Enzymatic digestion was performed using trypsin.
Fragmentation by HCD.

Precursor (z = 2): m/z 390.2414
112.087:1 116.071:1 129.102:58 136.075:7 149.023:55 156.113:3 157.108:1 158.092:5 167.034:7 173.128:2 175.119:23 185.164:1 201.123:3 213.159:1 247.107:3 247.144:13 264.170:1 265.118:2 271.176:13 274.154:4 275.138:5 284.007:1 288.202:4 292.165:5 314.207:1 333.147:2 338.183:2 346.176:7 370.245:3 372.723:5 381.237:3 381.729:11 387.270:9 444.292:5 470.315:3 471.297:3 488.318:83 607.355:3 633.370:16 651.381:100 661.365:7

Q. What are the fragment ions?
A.
ion	m/z
Imm-R-NH3	112.09
Imm-Y	136.08
y1-H2O	157.11
y1-NH3	158.09
int(TV-CO)	173.13
y1	175.12
int(VL-CO)	185.16
int(TV)	201.12
int(VL)	213.16
int(YT-H2O)	247.11
a2	264.17
int(YT)	265.12
y2-NH3	271.18
b2-H2O	274.15
b2-NH3	275.14
y2	288.20
b2	292.17
int(TVL)	314.21
y3-NH3	370.25
parent-H2O(2+)	381.24
parent-NH3(2+)	381.73
y3	387.27
y4	488.32
y5-H2O	633.37
y5	651.38

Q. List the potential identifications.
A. KYTVLR
P(correct): 99%

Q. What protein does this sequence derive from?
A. Ras association domain-containing protein 2 (RASSF2, P50749), residues 304 to 309.

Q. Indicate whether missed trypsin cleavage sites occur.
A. Yes, 1; the enzyme did not cut after K1.